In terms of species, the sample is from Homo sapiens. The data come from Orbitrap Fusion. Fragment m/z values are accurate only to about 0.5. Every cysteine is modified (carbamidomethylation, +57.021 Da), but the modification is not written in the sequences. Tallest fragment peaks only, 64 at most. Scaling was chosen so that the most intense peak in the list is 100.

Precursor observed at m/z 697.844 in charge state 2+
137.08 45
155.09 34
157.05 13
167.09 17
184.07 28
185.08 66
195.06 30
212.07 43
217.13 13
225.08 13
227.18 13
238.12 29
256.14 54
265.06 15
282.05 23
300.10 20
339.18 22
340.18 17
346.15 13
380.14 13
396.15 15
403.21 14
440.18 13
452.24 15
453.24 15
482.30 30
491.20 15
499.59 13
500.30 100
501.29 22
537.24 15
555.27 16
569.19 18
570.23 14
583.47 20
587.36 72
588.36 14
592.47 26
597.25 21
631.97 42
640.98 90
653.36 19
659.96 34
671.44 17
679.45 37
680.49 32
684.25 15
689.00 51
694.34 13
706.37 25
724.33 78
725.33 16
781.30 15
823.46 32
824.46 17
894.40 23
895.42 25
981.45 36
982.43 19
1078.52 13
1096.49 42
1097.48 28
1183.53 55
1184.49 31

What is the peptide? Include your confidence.
- NPSDSAVHSPFTK[+8.0142] | confident, 99%

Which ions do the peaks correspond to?
137.08 → y1-H2O+
155.09 → y1+
184.07 → a2+
195.06 → b2-NH3+
212.07 → b2+
238.12 → y2-H2O+
256.14 → y2+
282.05 → b3-NH3+
396.15 → b4-H2O+
403.21 → y3+
482.30 → y4-H2O+ or y9-H2O++
491.20 → y9++
500.30 → y4+
555.27 → b6-NH3+
587.36 → y5+
588.36 → y5+ isotope
592.47 → y11++
640.98 → y12++
689.00 → parent-H2O++
706.37 → y6-H2O+
724.33 → y6+
725.33 → y6+ isotope
823.46 → y7+
824.46 → y7+ isotope
894.40 → y8+
895.42 → b9+
981.45 → y9+
982.43 → y9+ isotope
1078.52 → y10-H2O+
1096.49 → y10+
1097.48 → y10+ isotope
1183.53 → y11+
1184.49 → y11+ isotope

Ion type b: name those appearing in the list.
b2 and b9.

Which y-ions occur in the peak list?
y1, y2, y3, y4, y5, y6, y7, y8, y9, y10, y11 and y12.

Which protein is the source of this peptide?
Ubiquitin-associated protein 2-like (UBAP2L, Q14157), residues 408 to 420.

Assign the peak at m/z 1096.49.
The ion y10+ gives the peak at m/z 1096.49; it corresponds to the last 10 residues (DSAVHSPFTK), charge 1+.